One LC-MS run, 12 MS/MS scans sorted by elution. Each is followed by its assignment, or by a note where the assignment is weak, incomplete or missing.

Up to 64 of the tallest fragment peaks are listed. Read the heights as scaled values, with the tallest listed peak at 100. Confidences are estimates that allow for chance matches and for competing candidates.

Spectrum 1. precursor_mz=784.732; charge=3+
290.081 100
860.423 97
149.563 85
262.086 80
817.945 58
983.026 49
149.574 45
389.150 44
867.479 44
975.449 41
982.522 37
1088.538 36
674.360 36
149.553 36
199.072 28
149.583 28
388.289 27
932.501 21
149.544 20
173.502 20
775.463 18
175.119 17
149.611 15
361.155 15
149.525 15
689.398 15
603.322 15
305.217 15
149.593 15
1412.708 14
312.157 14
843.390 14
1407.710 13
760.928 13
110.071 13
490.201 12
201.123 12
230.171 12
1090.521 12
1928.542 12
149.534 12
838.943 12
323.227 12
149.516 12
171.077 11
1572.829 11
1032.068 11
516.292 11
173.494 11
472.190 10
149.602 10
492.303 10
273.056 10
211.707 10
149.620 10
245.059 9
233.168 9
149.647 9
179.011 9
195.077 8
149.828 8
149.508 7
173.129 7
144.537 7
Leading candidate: C(+57.02)EVTEVNK(+304.21)LDGEASINNR
Probability correct: 0.99
Fragment matches:
175.119,y(1) +R
516.292,y(4) +INN
603.322,y(5) +S
674.360,y(6) +A
860.423,y(8) +GE
975.449,y(9) +D
1088.538,y(10) +L
760.928,y(11)++ +K(+304.21)
817.945,y(12)++ +N
867.479,y(13)++ +V
982.522,y(15)++ +TE
1032.068,y(16)++ +V
290.081,b(2) +C(+57.02)E
389.150,b(3) +V
490.201,b(4) +T
843.390,y(8)-NH3
472.190,b(4)-H2O
262.086,a(2)
361.155,a(3)
173.129,int. VT-CO
201.123,int. VT
775.463,int. EVNK(+304.21)
305.217,cleaved tag
983.026,y(15)++ isotope

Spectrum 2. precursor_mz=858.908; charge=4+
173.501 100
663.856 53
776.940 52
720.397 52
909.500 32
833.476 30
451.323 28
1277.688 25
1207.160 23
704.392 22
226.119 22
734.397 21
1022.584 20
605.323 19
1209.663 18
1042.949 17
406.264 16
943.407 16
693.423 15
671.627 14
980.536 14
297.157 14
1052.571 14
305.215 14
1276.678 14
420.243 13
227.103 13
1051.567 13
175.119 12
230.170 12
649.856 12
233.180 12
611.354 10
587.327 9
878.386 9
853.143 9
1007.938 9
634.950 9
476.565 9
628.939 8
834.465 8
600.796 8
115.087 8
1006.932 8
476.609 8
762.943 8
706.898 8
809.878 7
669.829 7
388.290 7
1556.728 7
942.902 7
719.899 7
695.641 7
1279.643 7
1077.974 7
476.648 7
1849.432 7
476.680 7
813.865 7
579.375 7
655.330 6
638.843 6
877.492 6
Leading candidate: (+304.21)-TPHGTSEEGHC(+57.02)EEEQAAPQAFVFGQNLR isolated at M+2
Probability correct: 0.90
Fragment matches:
175.119,y(1) +R
587.327,y(5)
734.397,y(6) +F
833.476,y(7) +V
980.536,y(8) +F
1051.567,y(9) +A
1276.678,y(11) +PQ
638.843,y(11)++
406.264,b(1) +(+304.21)-T
600.796,b(9)++
813.865,b(12)++ +HC(+57.02)E
878.386,b(13)++ +E
942.902,b(14)++ +E
628.939,b(14)+++
1006.932,b(15)++ +Q
671.627,b(15)+++
1077.974,b(17)++ +AA
297.157,int. APQ
305.215,cleaved tag
943.407,b(14)++ isotope
1052.571,y(9) isotope
1277.688,y(11) isotope

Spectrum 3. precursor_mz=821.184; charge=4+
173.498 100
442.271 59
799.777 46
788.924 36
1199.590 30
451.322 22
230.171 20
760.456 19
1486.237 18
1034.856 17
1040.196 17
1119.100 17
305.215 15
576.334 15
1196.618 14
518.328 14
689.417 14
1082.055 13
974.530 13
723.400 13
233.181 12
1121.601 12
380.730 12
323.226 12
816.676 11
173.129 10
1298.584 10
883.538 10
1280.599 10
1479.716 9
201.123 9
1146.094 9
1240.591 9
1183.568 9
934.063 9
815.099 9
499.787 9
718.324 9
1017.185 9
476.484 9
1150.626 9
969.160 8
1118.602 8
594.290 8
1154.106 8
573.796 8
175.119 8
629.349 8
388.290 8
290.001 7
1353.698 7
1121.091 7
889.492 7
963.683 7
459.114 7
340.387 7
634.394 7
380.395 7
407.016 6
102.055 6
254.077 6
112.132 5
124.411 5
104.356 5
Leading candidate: (+304.21)-AAELAETQSEEEK(+304.21)EEDFREK(+304.21) isolated at M+1
Probability correct: 0.99
Fragment matches:
451.322,y(1) +K(+304.21)
883.538,y(4) +FRE
442.271,y(4)++
499.787,y(5)++ +D
1082.055,y(12)++
1146.094,y(13)++ +Q
1196.618,y(14)++ +T
969.160,y(19)+++
576.334,b(3) +(+304.21)-AAE
689.417,b(4) +L
760.456,b(5) +A
889.492,b(6) +E
1118.602,b(8) +TQ
1199.590,b(16)++
816.676,precursor-NH3++++
102.055,E immonium
305.215,cleaved tag

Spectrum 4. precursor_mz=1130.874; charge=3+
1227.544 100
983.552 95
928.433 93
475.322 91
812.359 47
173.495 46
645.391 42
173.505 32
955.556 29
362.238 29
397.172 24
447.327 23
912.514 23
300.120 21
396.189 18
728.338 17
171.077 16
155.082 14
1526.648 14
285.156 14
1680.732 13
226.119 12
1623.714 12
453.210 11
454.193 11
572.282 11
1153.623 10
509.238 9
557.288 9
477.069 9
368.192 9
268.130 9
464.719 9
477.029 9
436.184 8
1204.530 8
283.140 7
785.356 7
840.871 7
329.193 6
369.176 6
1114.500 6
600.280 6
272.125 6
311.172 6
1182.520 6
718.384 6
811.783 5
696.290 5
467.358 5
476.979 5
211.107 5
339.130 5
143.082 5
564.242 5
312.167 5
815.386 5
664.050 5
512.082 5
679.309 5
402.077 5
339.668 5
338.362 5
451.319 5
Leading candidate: (+304.21)-GLP(+15.99)GPP(+15.99)GAP(+15.99)GPQGFQGPP(+15.99)GEP(+15.99)GEP(+15.99)GGSGPMGPR
Probability correct: 0.35
Fragment matches:
329.193,y(3) +GPR
557.288,y(5) +PM
815.386,y(9)
928.433,y(10) +P(+15.99)
464.719,y(10)++
1114.500,y(12) +GE
1227.544,y(13) +P(+15.99)
1526.648,y(16) +P(+15.99)GE
1623.714,y(17) +P
812.359,y(17)++
1680.732,y(18) +G
840.871,y(18)++
1204.530,y(25)++
362.238,b(1) +(+304.21)-G
475.322,b(2) +L
645.391,b(4) +P(+15.99)G
912.514,b(7) +PP(+15.99)G
983.552,b(8) +A
1153.623,b(10) +P(+15.99)G
312.167,y(3)-NH3
447.327,a(2)
955.556,a(8)
143.082,int. P(+15.99)G-CO
155.082,int. GP
171.077,int. P(+15.99)G
211.107,int. PP(+15.99)
226.119,int. PQ
268.130,int. P(+15.99)GP
283.140,int. GPQ
300.120,int. P(+15.99)GE
396.189,int. P(+15.99)GPQ
397.172,int. PP(+15.99)GE
453.210,int. P(+15.99)GPQG
509.238,int. P(+15.99)GPP(+15.99)GA
600.280,int. P(+15.99)GPQGF

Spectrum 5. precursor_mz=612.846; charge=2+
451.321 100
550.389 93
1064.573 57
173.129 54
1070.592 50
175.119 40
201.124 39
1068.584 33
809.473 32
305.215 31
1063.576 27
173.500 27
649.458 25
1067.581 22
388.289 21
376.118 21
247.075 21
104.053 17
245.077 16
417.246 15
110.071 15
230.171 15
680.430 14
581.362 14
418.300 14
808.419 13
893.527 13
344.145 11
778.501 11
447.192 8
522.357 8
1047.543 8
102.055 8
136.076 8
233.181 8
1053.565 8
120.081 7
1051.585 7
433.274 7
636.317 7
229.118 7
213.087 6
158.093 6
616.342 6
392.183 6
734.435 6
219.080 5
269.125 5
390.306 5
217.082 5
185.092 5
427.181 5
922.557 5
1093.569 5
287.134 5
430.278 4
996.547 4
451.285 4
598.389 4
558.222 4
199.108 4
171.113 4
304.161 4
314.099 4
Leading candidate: SLMDEVVK(+304.21)
Probability correct: 0.99
Fragment matches:
451.321,y(1) +K(+304.21)
550.389,y(2) +V
649.458,y(3) +V
778.501,y(4) +E
893.527,y(5) +D
201.124,b(2) +SL
447.192,b(4) +MD
558.222,b(5)-H2O
173.129,a(2)
344.145,int. DEV
376.118,int. MDE
102.055,E immonium
104.053,M immonium
305.215,cleaved tag

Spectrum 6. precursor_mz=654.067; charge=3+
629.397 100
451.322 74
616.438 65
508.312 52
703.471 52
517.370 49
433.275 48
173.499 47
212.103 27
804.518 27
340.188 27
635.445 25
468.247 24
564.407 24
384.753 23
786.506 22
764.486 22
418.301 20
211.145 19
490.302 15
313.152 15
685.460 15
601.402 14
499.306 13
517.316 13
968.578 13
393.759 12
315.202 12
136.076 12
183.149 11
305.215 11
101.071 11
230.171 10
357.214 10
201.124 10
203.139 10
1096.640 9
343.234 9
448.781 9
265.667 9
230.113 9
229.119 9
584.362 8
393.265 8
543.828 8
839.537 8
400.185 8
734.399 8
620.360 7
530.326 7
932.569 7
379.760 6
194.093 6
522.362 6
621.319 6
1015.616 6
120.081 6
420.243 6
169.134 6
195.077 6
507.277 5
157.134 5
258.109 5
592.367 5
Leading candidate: (+304.21)-QPVPLEQVEALK(+304.21) isolated at M+1
Probability correct: 0.99
Fragment matches:
451.322,y(1) +K(+304.21)
564.407,y(2) +L
635.445,y(3) +A
764.486,y(4) +E
433.275,b(1) +(+304.21)-Q
530.326,b(2) +P
629.397,b(3) +V
839.537,b(5) +PL
968.578,b(6) +E
1096.640,b(7) +Q
601.402,a(3)
340.188,int. PLE
468.247,int. PLEQ
101.071,Q immonium
305.215,cleaved tag

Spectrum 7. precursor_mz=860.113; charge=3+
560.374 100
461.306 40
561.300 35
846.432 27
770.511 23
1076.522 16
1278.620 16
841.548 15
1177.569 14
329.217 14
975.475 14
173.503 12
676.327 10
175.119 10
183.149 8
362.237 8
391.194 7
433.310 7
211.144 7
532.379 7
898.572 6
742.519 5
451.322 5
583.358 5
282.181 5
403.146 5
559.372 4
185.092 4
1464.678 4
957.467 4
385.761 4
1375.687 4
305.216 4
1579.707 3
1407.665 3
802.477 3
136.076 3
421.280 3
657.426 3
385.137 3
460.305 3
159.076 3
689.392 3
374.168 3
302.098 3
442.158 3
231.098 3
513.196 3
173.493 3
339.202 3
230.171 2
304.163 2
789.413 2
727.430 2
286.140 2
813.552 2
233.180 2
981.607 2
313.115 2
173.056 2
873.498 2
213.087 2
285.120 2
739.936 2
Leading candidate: (+304.21)-QQQLAGNGTPFEESLAGLQER isolated at M+1
Probability correct: 0.55
Other possibilities: (+304.21)-QQQLAGN(+0.98)GTPFEESLAGLQER (prob. 0.15)
A deamidated peptide is hard to tell from a heavier isotope of the unmodified one.
Fragment matches (top candidate):
175.119,y(1) +R
304.163,y(2) +E
1278.620,y(11)
1375.687,y(12) +P
689.392,b(3) +(+304.21)-QQQ
802.477,b(4) +L
305.216,cleaved tag

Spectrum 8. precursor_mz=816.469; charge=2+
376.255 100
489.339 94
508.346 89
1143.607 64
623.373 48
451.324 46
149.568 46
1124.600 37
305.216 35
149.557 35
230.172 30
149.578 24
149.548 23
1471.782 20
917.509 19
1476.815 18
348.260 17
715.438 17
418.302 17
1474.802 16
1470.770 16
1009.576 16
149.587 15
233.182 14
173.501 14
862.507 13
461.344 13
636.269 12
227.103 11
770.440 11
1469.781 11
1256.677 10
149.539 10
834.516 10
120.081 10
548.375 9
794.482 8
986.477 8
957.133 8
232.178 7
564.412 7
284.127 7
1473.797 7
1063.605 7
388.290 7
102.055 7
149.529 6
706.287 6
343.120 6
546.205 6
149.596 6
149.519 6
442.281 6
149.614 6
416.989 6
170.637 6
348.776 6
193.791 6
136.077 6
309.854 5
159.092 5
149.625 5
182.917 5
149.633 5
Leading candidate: (+304.21)-ALPEFFN(+0.98)GK(+304.21)
Probability correct: 0.99
Fragment matches:
451.324,y(1) +K(+304.21)
508.346,y(2) +G
623.373,y(3) +N(+0.98)
770.440,y(4) +F
917.509,y(5) +F
1143.607,y(7) +PE
376.255,b(1) +(+304.21)-A
489.339,b(2) +L
715.438,b(4) +PE
862.507,b(5) +F
1009.576,b(6) +F
1124.600,b(7) +N(+0.98)
348.260,a(1)
461.344,a(2)
834.516,a(5)
227.103,int. PE
636.269,int. PEFFN(+0.98)
102.055,E immonium
120.081,F immonium
305.216,cleaved tag

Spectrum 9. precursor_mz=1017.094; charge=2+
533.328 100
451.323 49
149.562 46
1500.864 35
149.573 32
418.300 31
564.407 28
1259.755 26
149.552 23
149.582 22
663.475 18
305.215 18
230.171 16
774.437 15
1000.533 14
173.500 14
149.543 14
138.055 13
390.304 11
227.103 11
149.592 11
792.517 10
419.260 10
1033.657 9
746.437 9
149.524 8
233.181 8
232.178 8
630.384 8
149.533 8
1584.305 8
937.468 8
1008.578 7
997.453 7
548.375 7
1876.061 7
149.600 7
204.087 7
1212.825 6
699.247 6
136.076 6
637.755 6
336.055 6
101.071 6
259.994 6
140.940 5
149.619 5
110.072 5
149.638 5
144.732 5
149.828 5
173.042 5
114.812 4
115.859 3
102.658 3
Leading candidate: (+304.21)-LDPGSPELQQ(+0.98)VLK(+304.21)
Probability correct: 0.95
Fragment matches:
451.323,y(1) +K(+304.21)
564.407,y(2) +L
663.475,y(3) +V
792.517,y(4) +Q(+0.98)
1033.657,y(6) +LQ
1259.755,y(8) +PE
1500.864,y(11) +PGS
418.300,b(1) +(+304.21)-L
533.328,b(2) +D
630.384,b(3) +P
774.437,b(5) +GS
1000.533,b(7) +PE
390.304,a(1)
746.437,a(5)
1008.578,precursor-NH3++
227.103,int. PE
101.071,Q immonium
305.215,cleaved tag

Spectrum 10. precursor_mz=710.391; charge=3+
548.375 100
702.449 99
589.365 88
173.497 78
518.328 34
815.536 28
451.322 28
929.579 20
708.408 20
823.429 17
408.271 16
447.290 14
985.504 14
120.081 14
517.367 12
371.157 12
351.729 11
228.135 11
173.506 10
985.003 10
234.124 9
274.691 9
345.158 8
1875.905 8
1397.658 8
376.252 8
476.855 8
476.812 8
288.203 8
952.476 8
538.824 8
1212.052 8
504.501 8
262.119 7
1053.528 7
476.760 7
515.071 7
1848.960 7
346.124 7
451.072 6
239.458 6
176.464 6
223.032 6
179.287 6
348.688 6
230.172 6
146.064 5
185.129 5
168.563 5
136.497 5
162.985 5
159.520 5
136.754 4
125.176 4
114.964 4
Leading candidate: (+304.21)-AAAALINFTEDC(+57.02)PK(+304.21)
Probability correct: 0.99
Fragment matches:
451.322,y(1) +K(+304.21)
548.375,y(2) +P
274.691,y(2)++
708.408,y(3) +C(+57.02)
823.429,y(4) +D
952.476,y(5) +E
1053.528,y(6) +T
376.252,b(1) +(+304.21)-A
447.290,b(2) +A
518.328,b(3) +A
589.365,b(4) +A
702.449,b(5) +L
815.536,b(6) +I
929.579,b(7) +N
185.129,int. AL
228.135,int. IN
234.124,int. NF-CO
262.119,int. NF
346.124,int. TED
120.081,F immonium

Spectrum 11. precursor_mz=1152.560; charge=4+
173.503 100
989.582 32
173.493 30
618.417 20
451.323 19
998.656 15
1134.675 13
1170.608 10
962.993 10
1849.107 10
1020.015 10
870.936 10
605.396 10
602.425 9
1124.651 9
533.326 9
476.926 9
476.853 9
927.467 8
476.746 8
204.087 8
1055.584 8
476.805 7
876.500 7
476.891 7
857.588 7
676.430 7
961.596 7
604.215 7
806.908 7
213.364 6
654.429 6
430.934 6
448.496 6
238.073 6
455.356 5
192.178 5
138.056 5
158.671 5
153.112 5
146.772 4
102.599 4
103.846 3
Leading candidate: (+304.21)-LDPQLQLHC(+57.02)SDEIANLC(+57.02)AEEAAAQEQTGQVEEC(+57.02)LK(+304.21) isolated at M+1
Probability correct: 0.15
Other possibilities: (+304.21)-LDPQLQLHC(+57.02)SDEIANLC(+57.02)AEEAAAQ(+0.98)EQTGQVEEC(+57.02)LK(+304.21) (prob. 0.15); (+304.21)-LDPQLQLHC(+57.02)SDEIANLC(+57.02)AEEAAAQEQ(+0.98)TGQVEEC(+57.02)LK(+304.21) (prob. 0.15); (+304.21)-LDPQLQLHC(+57.02)SDEIANLC(+57.02)AEEAAAQEQTGQ(+0.98)VEEC(+57.02)LK(+304.21) (prob. 0.10)
A deamidated peptide is hard to tell from a heavier isotope of the unmodified one.
Fragment matches (top candidate):
451.323,y(1) +K(+304.21)
533.326,b(2) +(+304.21)-LD
870.936,b(12)++
927.467,b(13)++ +I
962.993,b(14)++ +A
1020.015,b(15)++ +N

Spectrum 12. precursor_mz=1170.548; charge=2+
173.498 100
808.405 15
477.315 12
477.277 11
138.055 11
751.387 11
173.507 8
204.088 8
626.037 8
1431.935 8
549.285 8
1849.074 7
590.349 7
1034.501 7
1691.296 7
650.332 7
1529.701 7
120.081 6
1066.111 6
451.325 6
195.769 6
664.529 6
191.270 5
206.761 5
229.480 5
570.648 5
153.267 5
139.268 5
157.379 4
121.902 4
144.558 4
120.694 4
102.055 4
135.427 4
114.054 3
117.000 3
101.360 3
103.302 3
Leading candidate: (+304.21)-EDTTGPEEAGDVDDLLDMI isolated at M+1
Probability correct: 0.85
Fragment matches:
549.285,b(2) +(+304.21)-ED
650.332,b(3) +T
751.387,b(4) +T
808.405,b(5) +G
1034.501,b(7) +PE
102.055,E immonium

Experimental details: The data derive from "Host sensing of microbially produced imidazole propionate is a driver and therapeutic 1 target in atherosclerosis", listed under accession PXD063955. The sample was obtained from Mus musculus. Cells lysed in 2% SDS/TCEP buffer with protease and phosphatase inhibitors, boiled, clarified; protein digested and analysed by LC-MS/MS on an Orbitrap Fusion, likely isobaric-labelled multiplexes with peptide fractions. The peptides result from digestion with trypsin. Mass spectrometer Orbitrap Fusion, fragmentation HCD.